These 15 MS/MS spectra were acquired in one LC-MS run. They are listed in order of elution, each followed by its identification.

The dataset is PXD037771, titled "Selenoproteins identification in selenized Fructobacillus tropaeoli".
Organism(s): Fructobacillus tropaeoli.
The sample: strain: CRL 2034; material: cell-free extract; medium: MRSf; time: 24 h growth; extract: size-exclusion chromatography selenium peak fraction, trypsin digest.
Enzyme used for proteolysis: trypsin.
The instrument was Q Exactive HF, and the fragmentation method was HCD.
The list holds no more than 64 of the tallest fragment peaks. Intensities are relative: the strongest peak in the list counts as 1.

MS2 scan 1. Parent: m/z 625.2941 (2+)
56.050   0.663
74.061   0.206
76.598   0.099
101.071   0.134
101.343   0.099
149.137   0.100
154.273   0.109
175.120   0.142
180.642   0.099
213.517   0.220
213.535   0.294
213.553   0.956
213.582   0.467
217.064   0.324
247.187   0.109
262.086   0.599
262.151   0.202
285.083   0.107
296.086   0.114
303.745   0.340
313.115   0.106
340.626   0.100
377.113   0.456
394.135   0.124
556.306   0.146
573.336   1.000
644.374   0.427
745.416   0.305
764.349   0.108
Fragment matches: y1 +R at 175.120; y2 +S at 262.151; y5 +PTL at 573.336; y6 +A at 644.374; y7 +T at 745.416; b2 +M[+15.9949]N at 262.086; b3 +D at 377.113; y5-NH3 at 556.306; b3-CH4SO at 313.115; imm(T) at 74.061; imm(Q) at 101.071
Candidate: M[+15.9949]NDQTAPTLSR (confident, 99%)
Mods: oxidation on M1; Calculated mass: 1248.5769 Da

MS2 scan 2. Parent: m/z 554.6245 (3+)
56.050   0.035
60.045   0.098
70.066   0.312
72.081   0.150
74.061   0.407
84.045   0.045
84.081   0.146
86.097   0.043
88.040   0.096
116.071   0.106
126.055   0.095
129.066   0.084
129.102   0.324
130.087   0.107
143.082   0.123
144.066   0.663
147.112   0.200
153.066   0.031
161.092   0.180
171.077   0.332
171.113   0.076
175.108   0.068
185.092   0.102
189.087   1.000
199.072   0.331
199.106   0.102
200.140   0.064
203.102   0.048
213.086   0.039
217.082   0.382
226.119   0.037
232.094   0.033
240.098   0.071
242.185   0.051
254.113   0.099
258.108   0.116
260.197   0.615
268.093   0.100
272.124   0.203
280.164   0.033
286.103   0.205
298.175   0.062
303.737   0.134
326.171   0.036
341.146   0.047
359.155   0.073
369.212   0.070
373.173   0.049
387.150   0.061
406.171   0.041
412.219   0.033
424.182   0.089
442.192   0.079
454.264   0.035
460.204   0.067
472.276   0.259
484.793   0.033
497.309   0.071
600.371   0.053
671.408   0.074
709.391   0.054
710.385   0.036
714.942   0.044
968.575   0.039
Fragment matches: y1 +K at 147.112; y1++ at 74.061; y2 +L at 260.197; y4 +PD at 472.276; y5 +K at 600.371; y6 +A at 671.408; y9 +PTV at 968.575; y9++ at 484.793; b2 +DT at 217.082; y1-H2O at 129.102; y1-NH3 at 130.087; y2-H2O at 242.185; y4-H2O at 454.264; b2-H2O at 199.072; b3-H2O at 286.103; b4-H2O at 387.150; a1 at 88.040; a2 at 189.087; VA internal at 171.113; TT-CO internal at 175.108; PD-CO internal at 185.092; TP internal at 199.106; AK internal at 200.140; TT internal at 203.102; PD internal at 213.086; PTV-H2O internal at 280.164; PTV internal at 298.175; PDL internal at 326.171; PTVA internal at 369.212; AKPD internal at 412.219; PTVAK internal at 497.309; imm(S) at 60.045; imm(P) at 70.066; imm(V) at 72.081; imm(K-NH3) at 84.081; imm(L/I) at 86.097
Candidate: DTSTSTTPTVAKPDLK (fairly confident, 90%)
Mods: none; Calculated mass: 1660.8519 Da

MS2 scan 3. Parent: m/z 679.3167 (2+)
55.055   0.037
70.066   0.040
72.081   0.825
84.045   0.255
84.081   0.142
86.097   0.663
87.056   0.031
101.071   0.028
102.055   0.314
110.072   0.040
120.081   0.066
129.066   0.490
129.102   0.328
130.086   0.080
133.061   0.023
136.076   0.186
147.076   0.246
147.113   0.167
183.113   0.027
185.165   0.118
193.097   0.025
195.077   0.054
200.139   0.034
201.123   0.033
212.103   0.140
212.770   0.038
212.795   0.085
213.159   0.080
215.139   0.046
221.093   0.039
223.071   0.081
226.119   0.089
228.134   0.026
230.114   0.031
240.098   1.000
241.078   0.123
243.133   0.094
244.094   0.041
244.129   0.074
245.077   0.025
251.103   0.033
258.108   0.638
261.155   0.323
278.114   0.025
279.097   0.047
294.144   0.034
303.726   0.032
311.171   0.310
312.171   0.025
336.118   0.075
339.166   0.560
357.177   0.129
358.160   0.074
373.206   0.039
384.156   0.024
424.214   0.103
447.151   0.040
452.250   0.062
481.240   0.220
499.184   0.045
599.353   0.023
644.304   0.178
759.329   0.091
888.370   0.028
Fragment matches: y1 +K at 147.113; y2 +N at 261.155; y3 +Y at 424.214; y4 +G at 481.240; y5 +Y at 644.304; y6 +D at 759.329; y7 +E at 888.370; b2 +EQ at 258.108; b3 +V at 357.177; y1-H2O at 129.102; y1-NH3 at 130.086; y2-NH3 at 244.129; b2-H2O at 240.098; b2-NH3 at 241.078; b3-H2O at 339.166; b4-H2O at 452.250; a1 at 102.055; a2 at 230.114; VL-CO internal at 185.165; YG-CO internal at 193.097; QV-CO internal at 200.139; VL internal at 213.159; LE-CO internal at 215.139; YG internal at 221.093; QV internal at 228.134; LE internal at 243.133; ED internal at 245.077; DY-CO internal at 251.103; YN internal at 278.114; DY internal at 279.097; DYG internal at 336.118; LED internal at 358.160; YGY internal at 384.156; DYGY internal at 499.184; imm(V) at 72.081; imm(E-H2O) at 84.045; imm(K-NH3) at 84.081; imm(L/I) at 86.097; imm(N) at 87.056; imm(Q) at 101.071; imm(Y) at 136.076
Candidate: EQVLEDYGYNK (confident, 99%)
Mods: none; Calculated mass: 1356.6198 Da; Species: Fructobacillus tropaeoli

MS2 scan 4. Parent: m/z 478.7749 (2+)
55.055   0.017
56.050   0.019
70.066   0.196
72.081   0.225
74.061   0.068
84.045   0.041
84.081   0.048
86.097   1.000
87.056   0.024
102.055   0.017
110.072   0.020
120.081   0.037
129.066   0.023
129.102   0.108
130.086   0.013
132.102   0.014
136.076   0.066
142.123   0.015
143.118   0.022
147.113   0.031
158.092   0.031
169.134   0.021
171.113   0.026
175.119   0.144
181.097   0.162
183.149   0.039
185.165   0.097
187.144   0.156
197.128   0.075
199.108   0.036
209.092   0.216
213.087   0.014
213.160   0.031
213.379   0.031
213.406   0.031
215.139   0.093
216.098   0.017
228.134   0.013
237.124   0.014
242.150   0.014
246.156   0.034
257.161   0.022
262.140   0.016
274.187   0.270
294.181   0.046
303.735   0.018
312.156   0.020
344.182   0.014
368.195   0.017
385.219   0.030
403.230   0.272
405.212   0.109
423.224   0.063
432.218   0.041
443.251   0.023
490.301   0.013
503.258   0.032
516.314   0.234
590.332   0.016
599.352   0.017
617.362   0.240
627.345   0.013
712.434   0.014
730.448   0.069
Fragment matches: y1 +R at 175.119; y2 +V at 274.187; y3 +E at 403.230; y4 +I at 516.314; y5 +T at 617.362; y6 +L at 730.448; y1-NH3 at 158.092; y2-NH3 at 257.161; y3-H2O at 385.219; y5-H2O at 599.352; y6-H2O at 712.434; b2-H2O at 209.092; b4-H2O at 423.224; a1 at 102.055; a2 at 199.108; LT-CO internal at 187.144; LT-H2O internal at 197.128; LT internal at 215.139; TIE internal at 344.182; TIEV internal at 443.251; imm(P) at 70.066; imm(V) at 72.081; imm(T) at 74.061; imm(E-H2O) at 84.045; imm(L/I) at 86.097
Candidate: EPLTIEVR (confident, 99%)
Mods: none; Calculated mass: 955.5338 Da; Species: Fructobacillus tropaeoli

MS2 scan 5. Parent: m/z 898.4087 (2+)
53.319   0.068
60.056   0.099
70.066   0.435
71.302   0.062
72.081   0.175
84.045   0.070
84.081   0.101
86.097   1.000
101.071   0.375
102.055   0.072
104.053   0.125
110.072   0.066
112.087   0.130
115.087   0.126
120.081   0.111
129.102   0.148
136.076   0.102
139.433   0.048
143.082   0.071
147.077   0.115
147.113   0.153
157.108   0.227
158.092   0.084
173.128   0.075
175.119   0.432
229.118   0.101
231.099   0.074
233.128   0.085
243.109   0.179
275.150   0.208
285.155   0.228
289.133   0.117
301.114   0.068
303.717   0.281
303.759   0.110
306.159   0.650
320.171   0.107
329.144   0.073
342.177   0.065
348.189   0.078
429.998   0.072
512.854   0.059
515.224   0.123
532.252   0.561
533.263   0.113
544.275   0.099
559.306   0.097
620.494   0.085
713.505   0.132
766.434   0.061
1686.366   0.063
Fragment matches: y1 +R at 175.119; y2 +M at 306.159; b2 +RY at 320.171; b4 +PD at 532.252; y1-H2O at 157.108; y1-NH3 at 158.092; y2-NH3 at 289.133; b4-NH3 at 515.224; TE internal at 231.099; imm(P) at 70.066; imm(E-H2O) at 84.045; imm(L/I) at 86.097; imm(Q) at 101.071; imm(E) at 102.055; imm(M) at 104.053; imm(R-NH3) at 112.087; imm(Y) at 136.076
Candidate: RYPDWDEGQLTEMR (fairly confident, 90%)
Mods: none; Calculated mass: 1794.7995 Da; Species: Fructobacillus tropaeoli

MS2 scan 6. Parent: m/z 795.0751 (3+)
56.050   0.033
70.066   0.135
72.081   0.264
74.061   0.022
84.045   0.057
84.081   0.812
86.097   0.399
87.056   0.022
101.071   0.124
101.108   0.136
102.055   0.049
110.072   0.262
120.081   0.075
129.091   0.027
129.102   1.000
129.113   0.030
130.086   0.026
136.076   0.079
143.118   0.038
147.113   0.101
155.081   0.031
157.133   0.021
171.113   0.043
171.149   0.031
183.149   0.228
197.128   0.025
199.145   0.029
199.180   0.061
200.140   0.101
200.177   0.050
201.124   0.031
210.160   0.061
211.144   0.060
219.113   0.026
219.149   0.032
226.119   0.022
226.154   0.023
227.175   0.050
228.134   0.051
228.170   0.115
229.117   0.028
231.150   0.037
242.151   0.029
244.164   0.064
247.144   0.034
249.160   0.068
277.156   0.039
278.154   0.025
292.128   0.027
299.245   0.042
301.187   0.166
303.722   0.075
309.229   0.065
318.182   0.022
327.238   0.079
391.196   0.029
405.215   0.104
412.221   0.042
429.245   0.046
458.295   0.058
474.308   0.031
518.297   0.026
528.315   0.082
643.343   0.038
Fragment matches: y1 +K at 147.113; y1++ at 74.061; y2 +P at 244.164; y3 +G at 301.187; y4 +Q at 429.245; y5 +V at 528.315; y6 +D at 643.343; b2 +KV at 228.170; b3 +V at 327.238; b4 +F at 474.308; y1-H2O at 129.102; y1-NH3 at 130.086; y2-H2O at 226.154; y4-NH3 at 412.221; b2-H2O at 210.160; b2-NH3 at 211.144; b3-H2O at 309.229; a1 at 101.108; a2 at 200.177; a3 at 299.245; VFA internal at 318.182; imm(P) at 70.066; imm(V) at 72.081; imm(E-H2O) at 84.045; imm(K-NH3) at 84.081; imm(L/I) at 86.097; imm(Q) at 101.071; imm(E) at 102.055; imm(H) at 110.072; imm(F) at 120.081
Candidate: KVVFATDSAEEHALEIDVQGPK (fairly confident, 90%)
Mods: none; Calculated mass: 2382.2067 Da; Species: Fructobacillus tropaeoli

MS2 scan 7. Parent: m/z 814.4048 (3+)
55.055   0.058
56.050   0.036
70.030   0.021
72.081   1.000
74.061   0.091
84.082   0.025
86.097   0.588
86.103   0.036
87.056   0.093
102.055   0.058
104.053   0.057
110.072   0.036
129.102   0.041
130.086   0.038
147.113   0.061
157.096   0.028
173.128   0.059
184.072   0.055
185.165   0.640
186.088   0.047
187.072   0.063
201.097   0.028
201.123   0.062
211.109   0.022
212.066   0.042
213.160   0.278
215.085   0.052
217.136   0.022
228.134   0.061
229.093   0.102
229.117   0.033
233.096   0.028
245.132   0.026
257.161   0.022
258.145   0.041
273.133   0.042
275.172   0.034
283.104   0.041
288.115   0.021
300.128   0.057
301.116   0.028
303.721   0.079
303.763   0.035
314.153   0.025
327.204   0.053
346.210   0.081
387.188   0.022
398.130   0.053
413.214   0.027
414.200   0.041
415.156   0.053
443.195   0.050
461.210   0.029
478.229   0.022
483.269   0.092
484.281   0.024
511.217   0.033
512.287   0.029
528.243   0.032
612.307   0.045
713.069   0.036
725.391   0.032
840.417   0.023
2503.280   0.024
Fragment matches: y1 +K at 147.113; y1++ at 74.061; y2 +Q at 275.172; y3 +A at 346.210; y4 +H at 483.269; y5 +E at 612.307; y6 +I at 725.391; y7 +D at 840.417; b2 +VL at 213.160; b3 +N at 327.204; b5 +NA at 512.287; y1-H2O at 129.102; y1-NH3 at 130.086; y2-H2O at 257.161; y2-NH3 at 258.145; a2 at 185.165; VG internal at 157.096; TV-CO internal at 173.128; NA internal at 186.088; AD internal at 187.072; NN-CO internal at 201.097; TV internal at 201.123; MT-H2O internal at 215.085; LM-CO internal at 217.136; LN internal at 228.134; NN internal at 229.093; DL internal at 229.117; MT internal at 233.096; LM internal at 245.132; NAD internal at 301.116; TVGE internal at 387.188; LNNA internal at 413.214; NADL internal at 414.200; NNAD internal at 415.156; DLMT internal at 461.210; imm(V) at 72.081; imm(K-NH3) at 84.082; imm(L/I) at 86.097; imm(N) at 87.056; imm(E) at 102.055; imm(M) at 104.053; imm(H) at 110.072
Candidate: VLNNADLMTVGETSGVDIEHAQK (fairly confident, 90%)
Mods: none; Calculated mass: 2440.1904 Da; Species: Fructobacillus tropaeoli

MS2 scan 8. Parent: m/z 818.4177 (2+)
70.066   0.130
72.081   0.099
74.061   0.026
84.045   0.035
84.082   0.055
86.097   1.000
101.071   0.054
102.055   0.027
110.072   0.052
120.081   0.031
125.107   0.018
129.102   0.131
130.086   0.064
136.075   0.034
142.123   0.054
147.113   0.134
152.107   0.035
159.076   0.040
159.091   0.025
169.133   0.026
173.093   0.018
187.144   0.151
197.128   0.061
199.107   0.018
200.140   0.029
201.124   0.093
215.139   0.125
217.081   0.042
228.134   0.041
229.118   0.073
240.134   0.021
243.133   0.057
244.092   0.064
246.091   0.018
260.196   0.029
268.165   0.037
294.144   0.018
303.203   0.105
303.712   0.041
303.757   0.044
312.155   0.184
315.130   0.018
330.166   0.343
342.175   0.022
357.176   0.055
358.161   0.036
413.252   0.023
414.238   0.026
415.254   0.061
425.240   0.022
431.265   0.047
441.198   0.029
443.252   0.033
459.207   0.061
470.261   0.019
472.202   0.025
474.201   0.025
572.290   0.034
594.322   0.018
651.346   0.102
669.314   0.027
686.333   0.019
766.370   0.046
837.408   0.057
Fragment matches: y1 +K at 147.113; y3 +GV at 303.203; y4 +Q at 431.265; y5 +Y at 594.322; y6 +G at 651.346; y7 +D at 766.370; y8 +A at 837.408; b2 +LT at 215.139; b3 +D at 330.166; b4 +L at 443.252; b5 +E at 572.290; b6 +N at 686.333; y1-H2O at 129.102; y1-NH3 at 130.086; y4-H2O at 413.252; y4-NH3 at 414.238; b2-H2O at 197.128; b3-H2O at 312.155; b4-H2O at 425.240; b6-NH3 at 669.314; a2 at 187.144; a4 at 415.254; NI-CO internal at 200.140; DL-CO internal at 201.124; TD internal at 217.081; NI internal at 228.134; DL internal at 229.118; LE internal at 243.133; EN internal at 244.092; LEN internal at 357.176; DLE internal at 358.161; TDLE internal at 459.207; LENI internal at 470.261; DLEN internal at 472.202; imm(V) at 72.081; imm(T) at 74.061; imm(E-H2O) at 84.045; imm(K-NH3) at 84.082; imm(L/I) at 86.097; imm(Q) at 101.071; imm(E) at 102.055; imm(Y) at 136.075
Candidate: LTDLENIADGYQGVK (confident, 99%)
Mods: none; Calculated mass: 1634.8152 Da; Species: Fructobacillus tropaeoli

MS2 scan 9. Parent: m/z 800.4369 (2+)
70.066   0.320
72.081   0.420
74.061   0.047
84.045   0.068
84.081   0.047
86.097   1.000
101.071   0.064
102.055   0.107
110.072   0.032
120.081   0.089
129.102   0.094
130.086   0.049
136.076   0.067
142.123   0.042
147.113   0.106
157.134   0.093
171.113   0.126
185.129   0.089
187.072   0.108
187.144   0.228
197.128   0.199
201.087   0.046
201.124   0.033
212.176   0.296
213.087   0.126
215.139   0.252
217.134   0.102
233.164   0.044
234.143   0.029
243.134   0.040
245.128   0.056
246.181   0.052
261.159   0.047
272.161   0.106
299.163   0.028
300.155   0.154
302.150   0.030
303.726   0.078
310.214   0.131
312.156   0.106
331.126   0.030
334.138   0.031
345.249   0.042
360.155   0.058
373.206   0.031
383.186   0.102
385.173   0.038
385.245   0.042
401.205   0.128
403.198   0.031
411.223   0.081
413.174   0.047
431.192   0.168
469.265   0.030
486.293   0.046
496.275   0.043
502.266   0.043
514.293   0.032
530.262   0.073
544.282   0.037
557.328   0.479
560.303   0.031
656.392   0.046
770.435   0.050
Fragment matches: y1 +K at 147.113; y2 +V at 246.181; y3 +V at 345.249; y5 +PD at 557.328; y6 +V at 656.392; b2 +LT at 215.139; b4 +LG at 385.245; b5 +E at 514.293; y1-H2O at 129.102; y1-NH3 at 130.086; b2-H2O at 197.128; b3-H2O at 310.214; b5-H2O at 496.275; a2 at 187.144; a5 at 486.293; LG internal at 171.113; GE internal at 187.072; PD internal at 213.087; TLG internal at 272.161; LGE internal at 300.155; VPD internal at 312.156; DFA internal at 334.138; PDF internal at 360.155; TLGE internal at 401.205; VPDV internal at 411.223; PDFA internal at 431.192; PDFAV internal at 530.262; imm(P) at 70.066; imm(V) at 72.081; imm(T) at 74.061; imm(E-H2O) at 84.045; imm(K-NH3) at 84.081; imm(L/I) at 86.097; imm(E) at 102.055; imm(F) at 120.081
Candidate: LTLGEPDFAVPDVVK (confident, 99%)
Mods: none; Calculated mass: 1598.8556 Da

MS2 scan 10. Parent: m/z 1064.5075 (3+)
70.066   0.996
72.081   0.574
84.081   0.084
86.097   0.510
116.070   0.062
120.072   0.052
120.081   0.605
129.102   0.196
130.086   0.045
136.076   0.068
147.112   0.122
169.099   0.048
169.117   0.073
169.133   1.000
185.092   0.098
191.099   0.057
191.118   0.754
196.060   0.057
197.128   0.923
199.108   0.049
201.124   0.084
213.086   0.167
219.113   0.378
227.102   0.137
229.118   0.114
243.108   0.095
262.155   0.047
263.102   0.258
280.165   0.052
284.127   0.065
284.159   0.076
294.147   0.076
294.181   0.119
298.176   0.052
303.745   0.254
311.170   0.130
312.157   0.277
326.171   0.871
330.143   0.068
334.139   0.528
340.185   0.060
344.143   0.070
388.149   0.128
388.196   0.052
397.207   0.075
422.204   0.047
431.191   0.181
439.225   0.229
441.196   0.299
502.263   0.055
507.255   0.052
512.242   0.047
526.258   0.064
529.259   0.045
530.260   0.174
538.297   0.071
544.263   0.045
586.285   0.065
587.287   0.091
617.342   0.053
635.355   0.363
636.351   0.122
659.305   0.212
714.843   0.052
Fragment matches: y1 +K at 147.112; y2 +F at 294.181; y4 +PF at 538.297; y5 +P at 635.355; b2 +AF at 219.113; b3 +D at 334.139; b4 +P at 431.191; b5 +V at 530.260; b6 +E at 659.305; y1-H2O at 129.102; y1-NH3 at 130.086; a2 at 191.118; a5 at 502.263; PV-CO internal at 169.133; DP-CO internal at 185.092; PV internal at 197.128; EP-CO internal at 199.108; SI internal at 201.124; DP internal at 213.086; EP internal at 227.102; VE internal at 229.118; NQ internal at 243.108; FD internal at 263.102; PVN internal at 311.170; DPV internal at 312.157; PVE internal at 326.171; NQS internal at 330.143; DLD internal at 344.143; DPVE internal at 441.196; PVNQS internal at 526.258; imm(P) at 70.066; imm(V) at 72.081; imm(K-NH3) at 84.081; imm(L/I) at 86.097; imm(F) at 120.081
Candidate: AFDPVEPVNQSIDLDLSNEDDDKPPFFK (fairly confident, 90%)
Mods: none; Calculated mass: 3190.4983 Da; Species: Fructobacillus tropaeoli

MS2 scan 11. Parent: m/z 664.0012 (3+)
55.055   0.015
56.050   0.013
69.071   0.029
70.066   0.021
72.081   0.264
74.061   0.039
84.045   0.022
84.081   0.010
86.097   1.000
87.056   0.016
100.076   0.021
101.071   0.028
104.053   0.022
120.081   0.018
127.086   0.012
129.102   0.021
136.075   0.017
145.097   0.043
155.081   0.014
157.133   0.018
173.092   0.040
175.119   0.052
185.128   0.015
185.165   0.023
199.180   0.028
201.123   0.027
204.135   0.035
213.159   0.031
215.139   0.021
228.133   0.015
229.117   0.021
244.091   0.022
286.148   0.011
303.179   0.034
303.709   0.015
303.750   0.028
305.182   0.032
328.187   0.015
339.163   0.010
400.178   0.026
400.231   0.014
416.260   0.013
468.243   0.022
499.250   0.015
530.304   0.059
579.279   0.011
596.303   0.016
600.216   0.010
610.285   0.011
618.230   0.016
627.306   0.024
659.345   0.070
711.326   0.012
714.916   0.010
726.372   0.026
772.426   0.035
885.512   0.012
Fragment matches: y1 +R at 175.119; y2 +Q at 303.179; y3 +L at 416.260; y4 +N at 530.304; y5 +E at 659.345; y6 +I at 772.426; y7 +L at 885.512; b2 +AT at 173.092; b6 at 618.230; y2-NH3 at 286.148; b2-H2O at 155.081; b6-H2O at 600.216; a2 at 145.097; LA-CO internal at 157.133; LA internal at 185.128; TL internal at 215.139; NL internal at 228.133; EN internal at 244.091; imm(T) at 74.061; imm(E-H2O) at 84.045; imm(L/I) at 86.097; imm(N) at 87.056; imm(Q) at 101.071; imm(M) at 104.053
Candidate: ATNDDTMATLALIENLQR (confident, 99%)
Mods: none; Calculated mass: 1988.9837 Da; Species: Fructobacillus tropaeoli
Probable co-eluting peptide: VGDQVQVIVLDIDQYTGK, charge 3, m/z 664.02; its peaks: y2 at 204.135; y3 at 305.182; b4 at 400.178; y4 at 468.243; b5 at 499.250; y5 at 596.303; b6 at 627.306; y6 at 711.326; b7 at 726.372

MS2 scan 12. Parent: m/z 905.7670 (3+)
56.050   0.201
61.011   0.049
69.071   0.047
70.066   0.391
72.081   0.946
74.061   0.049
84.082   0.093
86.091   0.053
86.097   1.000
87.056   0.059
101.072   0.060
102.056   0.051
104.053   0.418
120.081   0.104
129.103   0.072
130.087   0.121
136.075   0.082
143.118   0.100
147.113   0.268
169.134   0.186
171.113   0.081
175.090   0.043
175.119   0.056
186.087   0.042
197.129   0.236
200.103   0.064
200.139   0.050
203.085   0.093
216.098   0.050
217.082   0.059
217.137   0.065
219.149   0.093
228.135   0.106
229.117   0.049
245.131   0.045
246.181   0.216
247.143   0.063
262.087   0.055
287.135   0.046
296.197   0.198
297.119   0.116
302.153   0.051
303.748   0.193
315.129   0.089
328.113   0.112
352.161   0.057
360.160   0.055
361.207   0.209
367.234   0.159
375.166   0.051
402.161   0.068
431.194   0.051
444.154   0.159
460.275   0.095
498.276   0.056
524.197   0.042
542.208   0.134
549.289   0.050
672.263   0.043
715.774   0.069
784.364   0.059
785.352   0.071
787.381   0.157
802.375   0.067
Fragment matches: y1 +K at 147.113; y1++ at 74.061; y2 +V at 246.181; y3 +D at 361.207; y4 +V at 460.275; y7 +PDD at 787.381; b3 +EAN at 315.129; b7 at 802.375; y1-H2O at 129.103; y1-NH3 at 130.087; b3-H2O at 297.119; b4-H2O at 444.154; b6-NH3 at 672.263; b7-H2O at 784.364; b7-NH3 at 785.352; a1 at 102.056; a3 at 287.135; VA-CO internal at 143.118; PV-CO internal at 169.134; VA internal at 171.113; AM-CO internal at 175.090; AN internal at 186.087; PV internal at 197.129; LN-CO internal at 200.139; AM internal at 203.085; TN internal at 216.098; DT internal at 217.082; MI-CO internal at 217.137; LN internal at 228.135; ID internal at 229.117; MI internal at 245.131; NM[+15.9949] internal at 262.087; PVV internal at 296.197; VAM internal at 302.153; DPD internal at 328.113; MID internal at 360.160; PVVA internal at 367.234; NM[+15.9949]L internal at 375.166; DTNA internal at 402.161; AMID internal at 431.194; PVVAM internal at 498.276; PDDVD internal at 542.208; imm(P) at 70.066; imm(V) at 72.081; imm(K-NH3) at 84.082; imm(L/I) at 86.097; imm(N) at 87.056; imm(M) at 104.053
Candidate: EANM[+15.9949]LNIPVVAMIDTNADPDDVDVK (fairly confident, 90%)
Mods: oxidation on M4; Calculated mass: 2714.2779 Da; Species: Fructobacillus tropaeoli

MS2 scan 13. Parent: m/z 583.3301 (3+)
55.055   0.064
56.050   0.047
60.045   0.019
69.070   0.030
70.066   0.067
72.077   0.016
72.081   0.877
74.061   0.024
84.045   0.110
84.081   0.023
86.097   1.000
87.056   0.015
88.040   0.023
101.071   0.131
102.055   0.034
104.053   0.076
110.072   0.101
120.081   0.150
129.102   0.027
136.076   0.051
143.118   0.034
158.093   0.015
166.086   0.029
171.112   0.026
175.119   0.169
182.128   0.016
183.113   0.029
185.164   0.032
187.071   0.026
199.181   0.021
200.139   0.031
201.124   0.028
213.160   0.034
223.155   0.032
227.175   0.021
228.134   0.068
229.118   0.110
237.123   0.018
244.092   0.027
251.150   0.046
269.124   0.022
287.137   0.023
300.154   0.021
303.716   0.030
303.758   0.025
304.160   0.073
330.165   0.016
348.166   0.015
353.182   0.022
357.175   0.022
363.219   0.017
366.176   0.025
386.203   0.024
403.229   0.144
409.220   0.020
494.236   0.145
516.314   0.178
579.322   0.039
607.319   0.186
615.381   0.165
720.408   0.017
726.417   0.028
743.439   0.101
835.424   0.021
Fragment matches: y1 +R at 175.119; y2 +E at 304.160; y3 +V at 403.229; y4 +L at 516.314; y5 +V at 615.381; y6 +Q at 743.439; b2 +HI at 251.150; b3 +D at 366.176; b4 +Q at 494.236; b5 +I at 607.319; b6 +I at 720.408; b7 +D at 835.424; y1-NH3 at 158.093; y2-NH3 at 287.137; y3-NH3 at 386.203; y6-NH3 at 726.417; y6-H2O++ at 363.219; b3-H2O at 348.166; a2 at 223.155; a5 at 579.322; AV-CO internal at 143.118; AV internal at 171.112; VL-CO internal at 185.164; DA internal at 187.071; II-CO internal at 199.181; VQ-CO internal at 200.139; ID-CO internal at 201.124; VL internal at 213.160; II internal at 227.175; VQ internal at 228.134; ID internal at 229.118; DQ internal at 244.092; IDA internal at 300.154; IDQ internal at 357.175; imm(V) at 72.081; imm(E-H2O) at 84.045; imm(L/I) at 86.097; imm(D) at 88.040; imm(Q) at 101.071; imm(E) at 102.055; imm(H) at 110.072
Candidate: HIDQIIDAVQVLVER (confident, 99%)
Mods: none; Calculated mass: 1746.9628 Da

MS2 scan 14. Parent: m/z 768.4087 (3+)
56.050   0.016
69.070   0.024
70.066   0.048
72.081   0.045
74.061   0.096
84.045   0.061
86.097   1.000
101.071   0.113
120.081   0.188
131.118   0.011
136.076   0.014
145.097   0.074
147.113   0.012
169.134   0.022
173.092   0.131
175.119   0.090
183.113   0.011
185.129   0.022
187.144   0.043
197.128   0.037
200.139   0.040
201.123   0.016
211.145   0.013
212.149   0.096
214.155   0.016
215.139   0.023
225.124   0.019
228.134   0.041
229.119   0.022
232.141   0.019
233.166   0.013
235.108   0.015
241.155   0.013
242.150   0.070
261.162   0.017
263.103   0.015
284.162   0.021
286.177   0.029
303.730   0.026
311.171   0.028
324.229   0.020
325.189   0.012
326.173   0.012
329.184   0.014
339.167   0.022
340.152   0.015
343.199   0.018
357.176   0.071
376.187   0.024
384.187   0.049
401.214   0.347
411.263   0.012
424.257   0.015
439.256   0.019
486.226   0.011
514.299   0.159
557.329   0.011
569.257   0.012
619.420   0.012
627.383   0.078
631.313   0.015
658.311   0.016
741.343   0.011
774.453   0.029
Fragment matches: y1 +R at 175.119; y3 +PE at 401.214; y4 +L at 514.299; y5 +L at 627.383; y6 +F at 774.453; b2 +TA at 173.092; b3 +L at 286.177; b4 +G at 343.199; b7 +GEE at 658.311; y3-NH3 at 384.187; b4-H2O at 325.189; b8-H2O at 741.343; a1 at 74.061; a2 at 145.097; LS-H2O internal at 183.113; AL internal at 185.129; TL-CO internal at 187.144; TL-H2O internal at 197.128; LS internal at 201.123; LP internal at 211.145; IQ-CO internal at 214.155; TL internal at 215.139; LGG internal at 228.134; LD internal at 229.119; FL-CO internal at 233.166; DF-CO internal at 235.108; IQ internal at 242.150; FL internal at 261.162; DF internal at 263.103; LLP internal at 324.229; QLD internal at 357.176; LDF internal at 376.187; imm(P) at 70.066; imm(E-H2O) at 84.045; imm(L/I) at 86.097; imm(Q) at 101.071; imm(F) at 120.081
Candidate: TALGGEETLSTIQLDFLLPER (fairly confident, 90%)
Mods: none; Calculated mass: 2302.2056 Da; Species: Fructobacillus tropaeoli

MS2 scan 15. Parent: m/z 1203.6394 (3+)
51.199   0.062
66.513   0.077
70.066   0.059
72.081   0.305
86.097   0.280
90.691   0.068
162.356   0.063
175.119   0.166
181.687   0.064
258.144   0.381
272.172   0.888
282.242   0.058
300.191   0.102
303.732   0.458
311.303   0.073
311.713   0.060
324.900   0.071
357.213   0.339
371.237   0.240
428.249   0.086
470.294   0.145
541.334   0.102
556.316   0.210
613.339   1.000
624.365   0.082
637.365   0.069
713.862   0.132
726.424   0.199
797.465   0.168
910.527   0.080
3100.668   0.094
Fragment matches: y1 +R at 175.119; y2 +P at 272.172; y3 +V at 371.237; y5 +GQ at 556.316; y6 +G at 613.339; y7 +I at 726.424; y8 +A at 797.465; b3 +TGV at 258.144; b4 +V at 357.213; b5 +I at 470.294; b6 +A at 541.334; b7-H2O at 624.365; SVL internal at 300.191; NLVT internal at 428.249; imm(P) at 70.066; imm(V) at 72.081; imm(L/I) at 86.097
Candidate: TGVVIATSGPGVGNLVTGLMTANAESDSVLAIGGQVPR (fairly confident, 90%)
Mods: none; Calculated mass: 3607.8880 Da